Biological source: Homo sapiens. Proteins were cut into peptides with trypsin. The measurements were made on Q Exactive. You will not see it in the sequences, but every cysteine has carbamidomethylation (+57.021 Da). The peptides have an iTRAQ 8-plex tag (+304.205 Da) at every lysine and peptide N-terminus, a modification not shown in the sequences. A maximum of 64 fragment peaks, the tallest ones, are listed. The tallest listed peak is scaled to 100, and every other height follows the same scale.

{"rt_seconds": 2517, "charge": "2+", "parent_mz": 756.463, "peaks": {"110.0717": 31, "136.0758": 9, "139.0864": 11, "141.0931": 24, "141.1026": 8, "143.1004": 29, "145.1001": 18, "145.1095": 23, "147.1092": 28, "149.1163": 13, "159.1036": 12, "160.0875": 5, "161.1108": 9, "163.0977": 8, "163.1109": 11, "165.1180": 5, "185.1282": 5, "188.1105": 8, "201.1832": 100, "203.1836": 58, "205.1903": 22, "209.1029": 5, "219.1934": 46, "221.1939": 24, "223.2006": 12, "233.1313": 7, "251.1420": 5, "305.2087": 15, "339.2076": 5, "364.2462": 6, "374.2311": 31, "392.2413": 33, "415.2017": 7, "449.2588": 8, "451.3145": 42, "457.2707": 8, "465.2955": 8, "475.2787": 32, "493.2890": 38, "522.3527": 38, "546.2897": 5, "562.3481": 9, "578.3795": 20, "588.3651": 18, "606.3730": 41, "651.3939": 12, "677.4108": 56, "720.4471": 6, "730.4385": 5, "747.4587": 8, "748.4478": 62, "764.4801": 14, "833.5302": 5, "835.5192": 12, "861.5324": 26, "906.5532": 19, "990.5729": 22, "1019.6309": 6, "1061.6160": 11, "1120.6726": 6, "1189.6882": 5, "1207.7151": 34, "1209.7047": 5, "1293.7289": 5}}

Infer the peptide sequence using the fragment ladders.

The precursor appears at m/z 756.463 with charge 2+; its neutral mass is 1510.911 Da.

From a start of water plus a proton (19.018), the y ions read from the C-terminal end:
y1 451.3145: +432.2967 = K(+304.21)
y2 522.3527: +71.0382 = A
y3 651.3939: +129.0412 = E
y4 764.4801: +113.0862 = L/I
y5 835.5192: +71.0391 = A
y6 906.5532: +71.0340 = A
y7 1019.6309: +113.0777 = L/I
y8 1120.6726: +101.0417 = T
What is left from the last y ion to MH+: 391.25 = S with the terminal +304.21

Reading from the N-terminal end, the b series starts at a proton (1.007):
b1 392.2413: +391.2340 = S with the terminal +304.21
b2 493.2890: +101.0477 = T
b3 606.3730: +113.0840 = L/I
b4 677.4108: +71.0378 = A
b5 748.4478: +71.0370 = A
b6 861.5324: +113.0846 = L/I
b7 990.5729: +129.0405 = E
b8 1061.6160: +71.0431 = A
End of the b ladder to MH+ - H2O: 432.29 = K(+304.21)

The peptide STIAALEAK is the match, with a theoretical mass of 1510.918 Da. The steps do not tell L from I, so the letters chosen there are not shown by the ladders.

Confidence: very high, 99%
Explained peaks: 748.4478 b5; 677.4108 b4; 451.3145 y1; 606.3730 b3; 493.2890 b2; 522.3527 y2; 392.2413 b1; 475.2787 b2-H2O; 374.2311 y4-NH3++; 861.5324 b6; 990.5729 b7; 578.3795 a3; 906.5532 y6; 588.3651 b3-H2O; 305.2087 cleaved tag; 764.4801 y4; 651.3939 y3; 835.5192 y5; 1061.6160 b8; 465.2955 a2; 747.4587 precursor-H2O++; 1019.6309 y7; 1120.6726 y8; 720.4471 a5; 364.2462 a1; 185.1282 int. IA; 833.5302 a6; 730.4385 b5-H2O